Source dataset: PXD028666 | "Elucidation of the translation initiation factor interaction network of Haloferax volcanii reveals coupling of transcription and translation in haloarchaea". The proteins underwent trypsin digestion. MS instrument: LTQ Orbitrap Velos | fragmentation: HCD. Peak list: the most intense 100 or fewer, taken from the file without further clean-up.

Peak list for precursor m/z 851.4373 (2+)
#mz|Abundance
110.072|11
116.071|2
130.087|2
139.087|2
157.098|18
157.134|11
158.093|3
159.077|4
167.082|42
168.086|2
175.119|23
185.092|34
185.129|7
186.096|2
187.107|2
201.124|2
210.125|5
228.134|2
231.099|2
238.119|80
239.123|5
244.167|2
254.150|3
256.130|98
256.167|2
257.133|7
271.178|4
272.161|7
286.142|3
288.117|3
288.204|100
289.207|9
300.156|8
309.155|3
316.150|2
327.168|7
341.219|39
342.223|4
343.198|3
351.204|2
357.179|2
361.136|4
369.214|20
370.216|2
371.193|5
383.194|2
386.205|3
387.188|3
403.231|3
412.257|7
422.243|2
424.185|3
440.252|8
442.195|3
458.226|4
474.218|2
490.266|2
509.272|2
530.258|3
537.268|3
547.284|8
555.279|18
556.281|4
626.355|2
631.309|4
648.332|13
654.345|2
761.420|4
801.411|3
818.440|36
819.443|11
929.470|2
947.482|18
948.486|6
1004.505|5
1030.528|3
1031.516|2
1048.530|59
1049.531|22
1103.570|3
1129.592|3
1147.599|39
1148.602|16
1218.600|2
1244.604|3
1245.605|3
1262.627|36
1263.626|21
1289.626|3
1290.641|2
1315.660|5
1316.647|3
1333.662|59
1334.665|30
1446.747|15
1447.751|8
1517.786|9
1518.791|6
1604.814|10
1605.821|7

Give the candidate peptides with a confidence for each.
PSAIADVTEGLTGSDLR
Confidence in the match: confident

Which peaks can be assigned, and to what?
288.20 = y2+, 256.13 = b3+, 238.12 = b3-H2O+, 1048.53 = y10+, 1333.66 = y13+, 167.08 = b2-H2O+, 341.22 = a4+, 1147.60 = y11+, 1262.63 = y12+, 818.44 = y8+, 185.09 = b2+, 1334.67 = y13+ isotope, 175.12 = y1+, 1049.53 = y10+ isotope, 1263.63 = y12+ isotope, 369.21 = b4+, 555.28 = b6+, 157.10 = a2+, 947.48 = y9+, 1148.60 = y11+ isotope, 1446.75 = y14+, 648.33 = y6+, 157.13 = internal-AI-CO, 819.44 = y8+ isotope, 1604.81 = y16+, 289.21 = y2+ isotope, 1517.79 = y15+, 547.28 = y5+, 1447.75 = y14+ isotope, 300.16 = internal-IAD, 440.25 = b5+, 257.13 = b3+ isotope, 412.26 = a5+, 1605.82 = y16+ isotope, 272.16 = internal-SAI, 185.13 = internal-AI, 948.49 = y9+ isotope, 1518.79 = y15+ isotope, 239.12 = b3-H2O+ isotope, 1315.66 = y13-H2O+, 371.19 = internal-AIAD, 342.22 = a4+ isotope, 159.08 = internal-SA, 271.18 = y2-NH3+, 361.14 = internal-TGSD, 556.28 = b6+ isotope, 631.31 = y6-NH3+, 761.42 = y7+, 386.21 = y3-NH3+, 158.09 = y1-NH3+, 530.26 = y5-NH3+, 1030.53 = y10-H2O+, 254.15 = internal-SAI-H2O, 1316.65 = y13-NH3+, 801.41 = y8-NH3+, 537.27 = b6-H2O+, 387.19 = internal-ADVT, 1245.61 = y12-NH3+, 1129.59 = y11-H2O+, 403.23 = y3+, 1244.60 = y12-H2O+, 343.20 = internal-SAIA, 286.14 = internal-ADV, 929.47 = y9-H2O+, 316.15 = internal-DVT, 370.22 = b4+ isotope, 626.36 = a7+, 228.13 = a3+, 256.17 = internal-AIA, 422.24 = b5-H2O+, 654.35 = b7+, 490.27 = y4+, 168.09 = b2-H2O+ isotope, 186.10 = b2+ isotope, 201.12 = internal-VT, 351.20 = b4-H2O+, 231.10 = internal-TE

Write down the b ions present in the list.
b2, b3, b4, b5, b6 and b7.